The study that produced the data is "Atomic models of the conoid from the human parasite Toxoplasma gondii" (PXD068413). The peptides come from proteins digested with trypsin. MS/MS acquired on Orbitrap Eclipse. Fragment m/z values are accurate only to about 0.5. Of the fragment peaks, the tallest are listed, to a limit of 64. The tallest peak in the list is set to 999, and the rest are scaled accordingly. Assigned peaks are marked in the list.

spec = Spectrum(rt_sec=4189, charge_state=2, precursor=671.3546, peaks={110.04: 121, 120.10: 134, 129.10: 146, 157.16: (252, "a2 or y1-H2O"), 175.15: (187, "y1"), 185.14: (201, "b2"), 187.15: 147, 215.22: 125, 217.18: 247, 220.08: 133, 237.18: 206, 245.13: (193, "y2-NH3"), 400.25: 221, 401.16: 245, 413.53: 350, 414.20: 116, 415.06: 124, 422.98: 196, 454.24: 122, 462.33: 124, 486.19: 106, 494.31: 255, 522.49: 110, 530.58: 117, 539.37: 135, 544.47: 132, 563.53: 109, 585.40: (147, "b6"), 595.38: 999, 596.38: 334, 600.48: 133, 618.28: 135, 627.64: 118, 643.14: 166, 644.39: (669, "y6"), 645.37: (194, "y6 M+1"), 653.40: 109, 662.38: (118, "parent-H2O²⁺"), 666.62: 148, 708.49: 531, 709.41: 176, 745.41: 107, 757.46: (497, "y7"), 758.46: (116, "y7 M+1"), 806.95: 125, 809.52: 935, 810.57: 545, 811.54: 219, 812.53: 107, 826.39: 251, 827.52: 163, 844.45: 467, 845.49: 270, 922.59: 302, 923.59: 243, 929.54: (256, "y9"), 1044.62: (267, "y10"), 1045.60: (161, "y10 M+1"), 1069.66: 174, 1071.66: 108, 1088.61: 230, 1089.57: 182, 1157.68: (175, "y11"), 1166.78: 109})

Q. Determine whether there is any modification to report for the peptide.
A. Negative.

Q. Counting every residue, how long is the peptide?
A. It has 13 residues.

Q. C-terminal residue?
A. Arginine, i.e. R.

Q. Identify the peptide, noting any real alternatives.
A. LALDGDLPGDLSR [0.99]

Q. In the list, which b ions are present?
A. b2 and b6.

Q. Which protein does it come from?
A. Myosin G (TGME49_314780, A0A125YV37), residues 1536 to 1548.

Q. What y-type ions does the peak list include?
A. y1, y6, y7, y9, y10 and y11.